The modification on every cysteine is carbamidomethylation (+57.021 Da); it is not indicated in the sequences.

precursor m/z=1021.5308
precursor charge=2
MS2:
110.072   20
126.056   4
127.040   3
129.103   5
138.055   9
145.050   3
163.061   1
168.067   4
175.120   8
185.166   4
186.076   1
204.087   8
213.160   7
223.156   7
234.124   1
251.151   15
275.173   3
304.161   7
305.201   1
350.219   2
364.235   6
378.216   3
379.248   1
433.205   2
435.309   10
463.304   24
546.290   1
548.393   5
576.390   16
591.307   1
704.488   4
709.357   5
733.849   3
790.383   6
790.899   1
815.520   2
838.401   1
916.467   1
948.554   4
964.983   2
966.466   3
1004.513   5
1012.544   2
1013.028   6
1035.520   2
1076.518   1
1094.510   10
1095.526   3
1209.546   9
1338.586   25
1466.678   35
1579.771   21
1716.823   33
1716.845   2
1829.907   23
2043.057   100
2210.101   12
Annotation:
mz,ion
175.120,y1 +R
304.161,y2 +E
433.205,y3 +E
546.290,y4 +L
709.357,y5 +Y
838.401,y6 +E
966.466,y7 +Q
1094.510,y8 +Q
1209.546,y9 +D
1338.586,y10 +E
1466.678,y11 +K
733.849,y11++
1579.771,y12 +L
790.383,y12++
1716.823,y13 +H
1829.907,y14 +L
964.983,y15++ +V
213.160,b2 +IV
463.304,b4 +LH
576.390,b5 +L
704.488,b6 +K
948.554,b8 +ED
1076.518,y8-H2O
815.520,b7-H2O
185.166,a2
435.309,a4
548.393,a5
1012.544,prec-H2O++
1013.028,prec-NH3++
223.156,int. LH-CO
251.151,int. LH
350.219,int. VLH
364.235,int. LHL
379.248,int. HLK
110.072,imm H
Peptide call: IVLHLKEDQQEYLEER
Confidence: 0.99
Explained intensity: 66%
Backbone bonds with an ion: 15 of 15
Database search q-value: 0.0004
Residues whose order the peaks leave open: none

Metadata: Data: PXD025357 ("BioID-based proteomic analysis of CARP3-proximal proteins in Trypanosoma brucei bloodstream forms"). Taxonomy: Trypanosoma brucei. The study asks which proteins lie close to the flagellar tip protein CARP3, which is needed for social motility and tsetse fly salivary gland colonization in Trypanosoma brucei. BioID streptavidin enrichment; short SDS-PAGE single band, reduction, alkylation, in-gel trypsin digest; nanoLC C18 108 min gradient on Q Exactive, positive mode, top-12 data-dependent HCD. Sample conditions: material: cells; time: bloodstream form. The protease used was trypsin. The data come from Q Exactive. Fragments with a clear isotope pattern were recalculated as singly charged ions.